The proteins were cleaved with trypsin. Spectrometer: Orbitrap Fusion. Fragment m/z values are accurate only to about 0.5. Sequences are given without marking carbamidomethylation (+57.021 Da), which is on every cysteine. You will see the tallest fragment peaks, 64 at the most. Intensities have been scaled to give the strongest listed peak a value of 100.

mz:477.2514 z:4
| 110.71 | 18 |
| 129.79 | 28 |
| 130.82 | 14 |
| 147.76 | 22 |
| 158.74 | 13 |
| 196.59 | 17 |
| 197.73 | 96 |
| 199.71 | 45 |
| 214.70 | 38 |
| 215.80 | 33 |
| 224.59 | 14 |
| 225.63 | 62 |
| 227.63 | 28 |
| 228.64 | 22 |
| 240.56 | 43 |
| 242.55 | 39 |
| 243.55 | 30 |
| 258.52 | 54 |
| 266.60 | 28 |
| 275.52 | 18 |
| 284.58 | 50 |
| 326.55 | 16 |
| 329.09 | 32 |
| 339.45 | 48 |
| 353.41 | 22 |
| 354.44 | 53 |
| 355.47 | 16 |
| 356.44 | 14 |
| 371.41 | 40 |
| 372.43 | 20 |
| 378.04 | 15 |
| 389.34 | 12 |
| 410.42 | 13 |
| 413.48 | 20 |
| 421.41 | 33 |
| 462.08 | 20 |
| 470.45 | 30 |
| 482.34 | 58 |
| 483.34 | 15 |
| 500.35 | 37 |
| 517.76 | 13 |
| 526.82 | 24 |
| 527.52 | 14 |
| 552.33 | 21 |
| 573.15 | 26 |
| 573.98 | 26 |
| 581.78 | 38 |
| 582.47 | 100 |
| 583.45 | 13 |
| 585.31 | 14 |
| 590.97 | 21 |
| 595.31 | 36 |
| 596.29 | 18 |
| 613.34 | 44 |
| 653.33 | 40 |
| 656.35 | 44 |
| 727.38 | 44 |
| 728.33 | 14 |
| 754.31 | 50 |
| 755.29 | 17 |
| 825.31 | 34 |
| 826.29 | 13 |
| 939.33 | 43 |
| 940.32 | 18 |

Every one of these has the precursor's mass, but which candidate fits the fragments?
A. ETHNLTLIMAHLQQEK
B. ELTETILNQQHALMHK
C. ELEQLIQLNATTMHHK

It's C: ELEQLIQLNATTMHHK.

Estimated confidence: very high, 99%
Peak identities:
413.48 y7²⁺
421.41 y3
470.45 y8²⁺
500.35 b4
526.82 y9²⁺
552.33 y4
585.31 a5
590.97 y10²⁺
613.34 b5
653.33 y5
754.31 y6
755.29 y6 isotope
825.31 y7
826.29 y7 isotope
939.33 y8
940.32 y8 isotope